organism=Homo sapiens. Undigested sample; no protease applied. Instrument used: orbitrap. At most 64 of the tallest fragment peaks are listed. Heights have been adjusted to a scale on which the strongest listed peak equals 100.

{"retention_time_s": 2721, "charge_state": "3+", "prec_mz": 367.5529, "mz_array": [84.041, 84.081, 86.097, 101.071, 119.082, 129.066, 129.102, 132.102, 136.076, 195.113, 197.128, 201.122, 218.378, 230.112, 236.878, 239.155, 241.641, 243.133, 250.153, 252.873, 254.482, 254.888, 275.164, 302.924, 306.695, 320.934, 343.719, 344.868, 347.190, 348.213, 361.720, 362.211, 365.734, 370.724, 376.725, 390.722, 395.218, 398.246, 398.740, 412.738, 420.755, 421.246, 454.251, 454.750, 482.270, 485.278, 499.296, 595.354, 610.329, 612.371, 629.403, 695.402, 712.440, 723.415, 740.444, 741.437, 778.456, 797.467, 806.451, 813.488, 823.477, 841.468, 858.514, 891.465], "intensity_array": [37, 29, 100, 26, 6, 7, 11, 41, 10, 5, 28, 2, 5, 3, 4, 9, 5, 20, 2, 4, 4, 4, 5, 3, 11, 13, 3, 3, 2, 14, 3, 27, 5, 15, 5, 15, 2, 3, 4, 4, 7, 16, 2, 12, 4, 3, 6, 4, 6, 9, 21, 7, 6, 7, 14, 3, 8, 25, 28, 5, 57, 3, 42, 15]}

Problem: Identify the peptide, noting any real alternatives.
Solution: KVRDLQTQL
Assignment confidence: 0.99

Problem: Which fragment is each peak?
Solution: 132.102 y1 | 499.296 b4 | 250.153 b4++ | 306.695 b5++ | 740.444 b6 | 370.724 b6++ | 421.246 b7++ | 485.278 b8++ | 243.133 y2-NH3 | 482.270 b4-NH3 | 241.641 b4-NH3++ | 595.354 b5-NH3 | 723.415 b6-NH3 | 361.720 b6-H2O++ | 362.211 b6-NH3++ | 823.477 b7-H2O | 412.738 b7-NH3++ | 230.112 internal QT | 84.081 K-NH3 immonium | 86.097 L/I immonium | 101.071 Q immonium

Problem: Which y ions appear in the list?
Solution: y1.

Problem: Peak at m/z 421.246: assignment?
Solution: m/z 421.246 corresponds to b7++, i.e. the first 7 residues (KVRDLQT), charge 2+.